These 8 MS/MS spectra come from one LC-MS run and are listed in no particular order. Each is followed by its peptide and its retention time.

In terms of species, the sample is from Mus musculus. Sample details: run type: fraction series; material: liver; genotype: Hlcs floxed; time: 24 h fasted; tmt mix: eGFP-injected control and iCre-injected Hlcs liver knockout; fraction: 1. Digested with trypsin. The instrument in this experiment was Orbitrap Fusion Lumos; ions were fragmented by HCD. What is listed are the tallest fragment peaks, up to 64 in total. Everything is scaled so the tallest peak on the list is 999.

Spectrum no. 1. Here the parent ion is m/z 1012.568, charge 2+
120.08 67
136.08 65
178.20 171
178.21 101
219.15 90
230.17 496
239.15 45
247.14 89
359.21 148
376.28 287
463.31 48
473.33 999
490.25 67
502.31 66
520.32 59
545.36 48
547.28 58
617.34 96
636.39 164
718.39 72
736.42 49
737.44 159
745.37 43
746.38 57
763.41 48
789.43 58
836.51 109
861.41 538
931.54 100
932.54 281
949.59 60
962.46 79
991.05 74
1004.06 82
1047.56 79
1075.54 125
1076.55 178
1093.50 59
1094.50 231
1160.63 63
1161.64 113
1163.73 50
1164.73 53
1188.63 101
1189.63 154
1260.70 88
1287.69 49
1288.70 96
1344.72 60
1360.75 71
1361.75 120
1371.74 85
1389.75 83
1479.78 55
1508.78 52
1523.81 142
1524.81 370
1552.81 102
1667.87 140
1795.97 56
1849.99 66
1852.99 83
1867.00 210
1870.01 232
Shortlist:
  FVVRDEDTIIVTYPK[+229.1629], near certain
Fragment ions: 120.08 -> imm. F; 136.08 -> imm. Y; 219.15 -> a2; 230.17 -> cleaved tag; 247.14 -> b2; 376.28 -> y1; 473.33 -> y2; 502.31 -> b4; 617.34 -> b5; 636.39 -> y3; 718.39 -> a6; 737.44 -> y4; 746.38 -> b6; 836.51 -> y5; 861.41 -> b7; 949.59 -> y6; 962.46 -> b8; 1004.06 -> prec-NH3(2+); 1075.54 -> b9; 1160.63 -> a10; 1163.73 -> y8; 1164.73 -> y8 isotope; 1188.63 -> b10; 1287.69 -> b11
tR = 42.1 min

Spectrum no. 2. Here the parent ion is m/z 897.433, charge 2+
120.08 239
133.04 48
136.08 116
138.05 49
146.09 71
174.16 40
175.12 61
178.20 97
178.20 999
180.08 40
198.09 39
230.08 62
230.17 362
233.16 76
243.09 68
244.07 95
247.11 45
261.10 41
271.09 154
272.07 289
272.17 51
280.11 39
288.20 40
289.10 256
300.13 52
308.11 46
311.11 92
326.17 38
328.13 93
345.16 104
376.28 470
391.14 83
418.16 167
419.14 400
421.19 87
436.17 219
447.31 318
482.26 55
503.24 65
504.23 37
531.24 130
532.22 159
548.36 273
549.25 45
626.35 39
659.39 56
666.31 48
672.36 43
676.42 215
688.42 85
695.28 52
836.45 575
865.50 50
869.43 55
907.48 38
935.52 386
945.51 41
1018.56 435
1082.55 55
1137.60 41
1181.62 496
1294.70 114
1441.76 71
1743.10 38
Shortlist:
  QC[+57.0215]FLYM[+15.9949]VC[+57.0215]QTAK[+229.1629], near certain
Fragment ions: 120.08 -> imm. F; 133.04 -> imm. C(cam); 136.08 -> imm. Y; 230.17 -> cleaved tag; 247.11 -> M[+15.9949]V internal; 261.10 -> a2; 271.09 -> b2-H2O; 272.07 -> b2-NH3; 280.11 -> C[+57.0215]F-CO internal; 289.10 -> b2; 308.11 -> C[+57.0215]F internal; 311.11 -> YM[+15.9949] internal; 376.28 -> y1; 418.16 -> b3-H2O; 419.14 -> b3-NH3; 421.19 -> C[+57.0215]FL internal; 436.17 -> b3; 447.31 -> y2; 531.24 -> b4-H2O; 532.22 -> b4-NH3; 548.36 -> y3; 549.25 -> b4; 659.39 -> y4-NH3; 676.42 -> y4; 695.28 -> b5-NH3; 836.45 -> y5; 935.52 -> y6; 1018.56 -> y7-CH4SO; 1082.55 -> y7; 1181.62 -> y8-CH4SO; 1294.70 -> y9-CH4SO; 1441.76 -> y10-CH4SO
tR = 34.6 min

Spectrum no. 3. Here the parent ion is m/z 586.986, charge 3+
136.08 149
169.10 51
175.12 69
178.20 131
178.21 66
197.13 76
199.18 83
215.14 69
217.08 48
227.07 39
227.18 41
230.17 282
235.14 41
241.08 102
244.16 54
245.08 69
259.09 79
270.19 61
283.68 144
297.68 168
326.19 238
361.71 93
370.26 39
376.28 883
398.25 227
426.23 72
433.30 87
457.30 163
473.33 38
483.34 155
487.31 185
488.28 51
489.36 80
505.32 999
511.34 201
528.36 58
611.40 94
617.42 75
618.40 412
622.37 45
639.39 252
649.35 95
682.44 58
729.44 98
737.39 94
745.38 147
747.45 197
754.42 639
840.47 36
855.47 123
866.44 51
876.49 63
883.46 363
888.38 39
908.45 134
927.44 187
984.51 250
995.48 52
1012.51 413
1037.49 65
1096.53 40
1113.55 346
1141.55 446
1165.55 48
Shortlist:
  RIQLQDEEELEK[+229.1629], near certain
Fragment ions: 217.08 -> DE-CO internal; 227.07 -> DE-H2O internal; 230.17 -> cleaved tag; 241.08 -> EE-H2O internal; 244.16 -> y2-H2O(2+); 245.08 -> DE internal; 259.09 -> EE internal; 270.19 -> b2; 370.26 -> a3; 376.28 -> y1; 398.25 -> b3; 483.34 -> a4; 487.31 -> y2-H2O; 505.32 -> y2; 511.34 -> b4; 611.40 -> a5; 618.40 -> y3; 622.37 -> b5-NH3; 639.39 -> b5; 729.44 -> y4-H2O; 737.39 -> b6-NH3; 745.38 -> y10(2+); 747.45 -> y4; 754.42 -> b6; 855.47 -> a7; 866.44 -> b7-NH3; 876.49 -> y5; 883.46 -> b7; 984.51 -> a8; 995.48 -> b8-NH3; 1012.51 -> b8; 1113.55 -> a9; 1141.55 -> b9
tR = 19.1 min

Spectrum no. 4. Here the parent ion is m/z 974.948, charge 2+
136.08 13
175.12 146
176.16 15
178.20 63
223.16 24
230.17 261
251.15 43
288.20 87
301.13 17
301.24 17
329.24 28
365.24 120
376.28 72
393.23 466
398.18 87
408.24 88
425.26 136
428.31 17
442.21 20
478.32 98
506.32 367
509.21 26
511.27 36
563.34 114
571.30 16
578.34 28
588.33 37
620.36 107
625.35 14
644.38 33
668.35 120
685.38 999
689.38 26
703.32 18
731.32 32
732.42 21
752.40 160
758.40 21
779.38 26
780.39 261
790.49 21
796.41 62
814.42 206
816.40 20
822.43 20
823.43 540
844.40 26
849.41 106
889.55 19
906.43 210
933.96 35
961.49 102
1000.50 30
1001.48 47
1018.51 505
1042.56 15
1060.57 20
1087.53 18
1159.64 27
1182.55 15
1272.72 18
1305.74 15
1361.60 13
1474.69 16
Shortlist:
  [+229.1629]-YIGGC[+57.0215]C[+47.9847]GFEPYHIR, very likely
Fragment ions: 136.08 -> imm. Y; 175.12 -> y1; 223.16 -> HI-CO internal; 230.17 -> cleaved tag; 251.15 -> HI internal; 288.20 -> y2; 301.13 -> YH internal; 365.24 -> a1; 393.23 -> b1; 398.18 -> PYH internal; 408.24 -> y3-NH3; 425.26 -> y3; 478.32 -> a2; 506.32 -> b2; 511.27 -> PYHI internal; 563.34 -> b3; 571.30 -> y4-NH3; 588.33 -> y4; 620.36 -> b4; 668.35 -> y5-NH3; 685.38 -> y5; 752.40 -> a5; 780.39 -> b5; 796.41 -> y6-H2O; 814.42 -> y6; 961.49 -> y7; 1000.50 -> y8-H2O; 1001.48 -> y8-NH3; 1018.51 -> y8
tR = 46.2 min

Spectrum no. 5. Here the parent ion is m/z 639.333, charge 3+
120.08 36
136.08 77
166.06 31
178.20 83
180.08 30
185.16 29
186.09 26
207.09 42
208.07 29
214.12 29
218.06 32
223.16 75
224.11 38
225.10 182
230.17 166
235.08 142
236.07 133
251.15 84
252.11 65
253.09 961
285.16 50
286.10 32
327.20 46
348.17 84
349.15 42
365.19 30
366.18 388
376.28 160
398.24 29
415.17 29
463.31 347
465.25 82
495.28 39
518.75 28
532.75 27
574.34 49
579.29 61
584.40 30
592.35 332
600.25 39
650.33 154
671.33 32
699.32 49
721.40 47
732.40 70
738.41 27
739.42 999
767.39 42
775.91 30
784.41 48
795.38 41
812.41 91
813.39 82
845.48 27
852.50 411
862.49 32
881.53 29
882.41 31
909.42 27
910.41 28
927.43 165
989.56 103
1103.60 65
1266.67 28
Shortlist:
  DHLVNAYNHLFESK[+229.1629], near certain
Fragment ions: 120.08 -> imm. F; 136.08 -> imm. Y; 186.09 -> NA internal; 214.12 -> VN internal; 223.16 -> y2-H2O(2+); 224.11 -> NH-CO internal; 225.10 -> a2; 230.17 -> cleaved tag; 235.08 -> b2-H2O; 251.15 -> HL internal; 252.11 -> NH internal; 253.09 -> b2; 285.16 -> VNA internal; 327.20 -> LVN internal; 348.17 -> b3-H2O; 349.15 -> NAY internal; 365.19 -> NHL internal; 366.18 -> b3; 376.28 -> y1; 398.24 -> LVNA internal; 415.17 -> YNH internal; 463.31 -> y2; 465.25 -> b4; 495.28 -> y6(2+); 532.75 -> b9(2+); 574.34 -> y3-H2O; 579.29 -> b5; 592.35 -> y3; 650.33 -> b6; 739.42 -> y4; 775.91 -> y11(2+); 795.38 -> b7-H2O; 813.39 -> b7; 852.50 -> y5; 909.42 -> b8-H2O; 910.41 -> b8-NH3; 927.43 -> b8; 989.56 -> y6; 1103.60 -> y7; 1266.67 -> y8
tR = 33.7 min

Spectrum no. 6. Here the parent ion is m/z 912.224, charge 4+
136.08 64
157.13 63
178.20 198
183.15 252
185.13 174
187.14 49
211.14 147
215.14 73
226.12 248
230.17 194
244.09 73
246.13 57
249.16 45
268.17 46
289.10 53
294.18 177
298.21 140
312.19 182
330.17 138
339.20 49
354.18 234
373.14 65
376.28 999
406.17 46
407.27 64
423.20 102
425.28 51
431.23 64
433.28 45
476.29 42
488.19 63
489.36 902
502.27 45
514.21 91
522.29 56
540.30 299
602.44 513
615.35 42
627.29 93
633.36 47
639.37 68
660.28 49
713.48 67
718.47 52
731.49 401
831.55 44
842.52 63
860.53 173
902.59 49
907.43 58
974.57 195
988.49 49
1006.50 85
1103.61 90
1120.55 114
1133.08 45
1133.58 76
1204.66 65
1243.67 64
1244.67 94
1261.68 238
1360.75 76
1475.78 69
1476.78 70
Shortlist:
  LALYTAC[+57.0215]GGVNPQQC[+57.0215]LPITLDVGTENEELLK[+229.1629], near certain
Fragment ions: 136.08 -> imm. Y; 157.13 -> a2; 183.15 -> LP-CO internal; 185.13 -> b2; 187.14 -> IT-CO internal; 211.14 -> LP internal; 215.14 -> IT internal; 226.12 -> PQ internal; 230.17 -> cleaved tag; 244.09 -> EN internal; 289.10 -> QC[+57.0215] internal; 294.18 -> PIT-H2O internal; 298.21 -> b3; 312.19 -> PIT internal; 330.17 -> TLD internal; 354.18 -> PQQ internal; 373.14 -> ENE internal; 376.28 -> y1; 425.28 -> LPIT internal; 489.36 -> y2; 514.21 -> PQQC[+57.0215] internal; 540.30 -> PITLD internal; 602.44 -> y3; 615.35 -> b6-H2O; 627.29 -> PQQC[+57.0215]L internal; 633.36 -> b6; 639.37 -> PITLDV internal; 713.48 -> y4-H2O; 731.49 -> y4; 842.52 -> y5-H2O; 860.53 -> y5; 907.43 -> b9; 974.57 -> y6; 988.49 -> b10-H2O; 1006.50 -> b10; 1103.61 -> y7; 1120.55 -> b11; 1204.66 -> y8; 1243.67 -> y9-H2O; 1244.67 -> y9-NH3; 1261.68 -> y9; 1360.75 -> y10; 1475.78 -> y11; 1476.78 -> y11 isotope
tR = 60.4 min

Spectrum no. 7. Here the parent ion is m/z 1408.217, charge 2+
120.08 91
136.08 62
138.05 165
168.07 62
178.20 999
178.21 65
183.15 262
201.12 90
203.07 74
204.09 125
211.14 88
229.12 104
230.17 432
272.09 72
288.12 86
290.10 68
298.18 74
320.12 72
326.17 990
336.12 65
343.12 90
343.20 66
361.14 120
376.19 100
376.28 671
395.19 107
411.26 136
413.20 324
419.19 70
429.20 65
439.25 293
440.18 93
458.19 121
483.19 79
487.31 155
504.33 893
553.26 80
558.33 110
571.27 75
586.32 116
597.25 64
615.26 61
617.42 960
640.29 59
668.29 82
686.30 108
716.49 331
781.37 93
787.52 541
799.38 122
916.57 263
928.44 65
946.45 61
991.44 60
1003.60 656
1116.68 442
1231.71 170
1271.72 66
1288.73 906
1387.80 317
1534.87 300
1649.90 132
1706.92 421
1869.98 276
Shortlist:
  ASDSPIDLFYGDFVGDISEAVIQK[+229.1629], near certain
Fragment ions: 120.08 -> imm. F; 136.08 -> imm. Y; 183.15 -> PI-CO internal; 201.12 -> IS internal; 203.07 -> SD internal; 211.14 -> PI internal; 229.12 -> ID internal; 230.17 -> cleaved tag; 272.09 -> SDS-H2O internal; 288.12 -> SEA internal; 290.10 -> SDS internal; 298.18 -> SPI internal; 320.12 -> GDF internal; 326.17 -> PID internal; 336.12 -> YGD internal; 343.12 -> b4-H2O; 361.14 -> b4; 376.19 -> DLF internal; 376.28 -> y1; 413.20 -> DSPI internal; 419.19 -> GDFV internal; 439.25 -> PIDL internal; 440.18 -> b5-H2O; 458.19 -> b5; 483.19 -> FYGD internal; 487.31 -> y2-NH3; 504.33 -> y2; 553.26 -> b6-H2O; 571.27 -> b6; 586.32 -> PIDLF internal; 617.42 -> y3; 668.29 -> b7-H2O; 686.30 -> b7; 716.49 -> y4; 781.37 -> b8-H2O; 787.52 -> y5; 799.38 -> b8; 916.57 -> y6; 928.44 -> b9-H2O; 946.45 -> b9; 1003.60 -> y7; 1116.68 -> y8; 1231.71 -> y9; 1271.72 -> y10-NH3; 1288.73 -> y10; 1387.80 -> y11; 1534.87 -> y12; 1649.90 -> y13; 1706.92 -> y14; 1869.98 -> y15
tR = 75.0 min

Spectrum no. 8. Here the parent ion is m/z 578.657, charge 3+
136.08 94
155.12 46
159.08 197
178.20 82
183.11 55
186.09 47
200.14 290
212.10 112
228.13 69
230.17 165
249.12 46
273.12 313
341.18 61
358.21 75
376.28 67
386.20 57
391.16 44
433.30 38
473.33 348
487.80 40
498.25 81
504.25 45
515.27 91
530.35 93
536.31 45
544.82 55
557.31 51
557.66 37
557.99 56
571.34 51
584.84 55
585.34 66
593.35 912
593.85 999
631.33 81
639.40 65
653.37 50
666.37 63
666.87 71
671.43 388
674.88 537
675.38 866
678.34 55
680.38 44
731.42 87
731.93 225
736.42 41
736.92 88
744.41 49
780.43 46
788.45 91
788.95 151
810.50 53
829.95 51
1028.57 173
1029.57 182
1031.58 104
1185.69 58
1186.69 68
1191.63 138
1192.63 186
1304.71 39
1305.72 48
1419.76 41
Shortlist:
  SANIYPNFRPTPK[+229.1629], near certain
Fragment ions: 136.08 -> imm. Y; 159.08 -> b2; 230.17 -> cleaved tag; 273.12 -> b3; 358.21 -> a4; 376.28 -> y1; 386.20 -> b4; 473.33 -> y2; 487.80 -> y6(2+); 515.27 -> PNFR internal; 536.31 -> y7-NH3(2+); 544.82 -> y7(2+); 584.84 -> y8-NH3(2+); 585.34 -> y8-NH3(2+) isotope; 593.35 -> y8(2+); 593.85 -> y8(2+) isotope; 631.33 -> b11(2+); 666.37 -> y9-NH3(2+); 666.87 -> y9-NH3(2+) isotope; 671.43 -> y4; 674.88 -> y9(2+); 675.38 -> y9(2+) isotope; 731.42 -> y10(2+); 788.45 -> y11(2+); 788.95 -> y11(2+) isotope; 810.50 -> y5-NH3; 1185.69 -> y8; 1186.69 -> y8 isotope
tR = 20.6 min